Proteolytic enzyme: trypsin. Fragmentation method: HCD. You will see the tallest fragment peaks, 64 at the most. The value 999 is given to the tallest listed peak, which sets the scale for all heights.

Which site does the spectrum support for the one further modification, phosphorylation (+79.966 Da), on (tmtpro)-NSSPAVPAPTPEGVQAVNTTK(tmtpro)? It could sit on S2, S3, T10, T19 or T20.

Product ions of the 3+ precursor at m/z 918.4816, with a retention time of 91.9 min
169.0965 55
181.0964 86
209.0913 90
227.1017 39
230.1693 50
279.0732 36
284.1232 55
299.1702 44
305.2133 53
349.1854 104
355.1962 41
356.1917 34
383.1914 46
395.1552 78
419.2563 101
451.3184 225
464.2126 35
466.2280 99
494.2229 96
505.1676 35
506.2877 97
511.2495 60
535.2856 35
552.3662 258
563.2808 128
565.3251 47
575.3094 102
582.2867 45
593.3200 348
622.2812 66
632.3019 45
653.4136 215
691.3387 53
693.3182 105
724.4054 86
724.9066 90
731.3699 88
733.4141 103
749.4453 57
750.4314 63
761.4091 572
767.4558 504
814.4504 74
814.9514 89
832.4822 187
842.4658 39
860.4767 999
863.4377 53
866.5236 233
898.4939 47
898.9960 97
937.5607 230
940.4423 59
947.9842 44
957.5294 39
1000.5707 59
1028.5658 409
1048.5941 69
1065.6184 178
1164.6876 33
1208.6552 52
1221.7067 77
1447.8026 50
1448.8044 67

Localization to T10 is in line with b5+ at 761.4091, b6+ at 860.4767 and b8+ at 1028.5658; localization to S3 is not. A modification at T10 accounts for b5+ at 761.4091, b6+ at 860.4767 and b8+ at 1028.5658, whereas one at S2 does not. There is a fit between y4+ at 767.4558, y5+ at 866.5236 and y6+ at 937.5607 and T10, and none between y4+ at 767.4558, y5+ at 866.5236 and y6+ at 937.5607 and T19. The site of modification is T10; the peptide is (tmtpro)-NSSPAVPAPT(ph)PEGVQAVNTTK(tmtpro).

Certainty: confident, 99%
Identified fragments:
mz,ion
451.3184,y1+
552.3662,y2+
653.4136,y3+
767.4558,y4+
866.5236,y5+
937.5607,y6+
1065.6184,y7+
1164.6876,y8+
1221.7067,y9+
1447.8026,y11+
724.4054,y11++
863.4377,y13++
419.2563,b1+
506.2877,b2+
593.3200,b3+
761.4091,b5+
860.4767,b6+
957.5294,b7+
1028.5658,b8+
749.4453,y4-H2O+
750.4314,y4-NH3+
1048.5941,y7-NH3+
814.4504,y13-H3PO4++
898.4939,y15-H3PO4++
575.3094,b3-H2O+
842.4658,b6-H2O+
1208.6552,b10-H3PO4+
565.3251,a3+
733.4141,a5+
832.4822,a6+
1000.5707,a8+
169.0965,int PA
209.0913,int PE-H2O
227.1017,int PE
279.0732,int PT(ph)
284.1232,int PEG
299.1702,int VQA
355.1962,int SPAV
356.1917,int GVQA
383.1914,int PEGV
505.1676,int PT(ph)PE
511.2495,int PEGVQ
582.2867,int PEGVQA
305.2133,intact tag
724.9066,y11++ isotope
814.9514,y13-H3PO4++ isotope
898.9960,y15-H3PO4++ isotope
1448.8044,y11+ isotope